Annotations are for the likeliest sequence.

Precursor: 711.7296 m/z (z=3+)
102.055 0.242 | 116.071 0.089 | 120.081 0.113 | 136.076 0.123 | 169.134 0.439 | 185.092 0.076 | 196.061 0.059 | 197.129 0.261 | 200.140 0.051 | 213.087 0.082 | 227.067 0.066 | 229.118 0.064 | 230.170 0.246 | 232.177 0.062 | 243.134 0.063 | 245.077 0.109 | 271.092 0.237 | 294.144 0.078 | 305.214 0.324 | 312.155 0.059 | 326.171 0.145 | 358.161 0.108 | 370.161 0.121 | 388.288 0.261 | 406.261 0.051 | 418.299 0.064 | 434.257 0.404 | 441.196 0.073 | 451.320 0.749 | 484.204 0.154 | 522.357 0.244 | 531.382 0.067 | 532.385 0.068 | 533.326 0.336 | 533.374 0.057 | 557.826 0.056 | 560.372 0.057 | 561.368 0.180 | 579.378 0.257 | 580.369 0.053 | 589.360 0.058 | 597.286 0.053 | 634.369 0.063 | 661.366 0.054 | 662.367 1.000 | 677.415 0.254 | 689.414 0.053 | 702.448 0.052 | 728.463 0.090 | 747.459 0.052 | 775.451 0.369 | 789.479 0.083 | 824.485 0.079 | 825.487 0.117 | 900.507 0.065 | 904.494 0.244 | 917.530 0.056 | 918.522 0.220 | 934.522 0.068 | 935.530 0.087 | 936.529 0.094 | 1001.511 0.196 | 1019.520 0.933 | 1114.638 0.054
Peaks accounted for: 451.320 y1, 522.357 y2, 579.378 y3, 789.479 y5, 918.522 y6, 1114.638 y8, 557.826 y8(2+), 434.257 b1, 533.326 b2, 662.367 b3, 775.451 b4, 904.494 b5, 1019.520 b6, 561.368 y3-18, 900.507 y6-18, 1001.511 b6-18, 406.261 a1, 634.369 a3, 747.459 a4, 169.134 internal PV-28, 185.092 internal DP-28, 197.129 internal PV, 213.087 internal DP, 227.067 internal EN(-17.03), 229.118 internal VE, 243.134 internal EL, 245.077 internal ED, 312.155 internal DPV, 326.171 internal PVE, 358.161 internal LED, 441.196 internal EDPV, 102.055 imm E, 305.214 tag ion
Peptide candidates:
#1 (+304.21)-EVELEDPVEN(-17.03)IGAK(+304.21) (0.40)
#2 anything else (0.60)

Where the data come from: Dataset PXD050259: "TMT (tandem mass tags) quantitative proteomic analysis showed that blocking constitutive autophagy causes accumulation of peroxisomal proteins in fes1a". Sampled organism(s): Arabidopsis thaliana. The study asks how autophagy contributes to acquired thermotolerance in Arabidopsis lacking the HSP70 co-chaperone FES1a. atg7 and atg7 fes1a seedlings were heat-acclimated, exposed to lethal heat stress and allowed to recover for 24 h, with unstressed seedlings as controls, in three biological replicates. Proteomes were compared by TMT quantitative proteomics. Sample conditions: material: seedlings; medium: MS solid medium. Digest: trypsin. For these measurements the instrument was Q Exactive HF and fragmentation was done by HCD.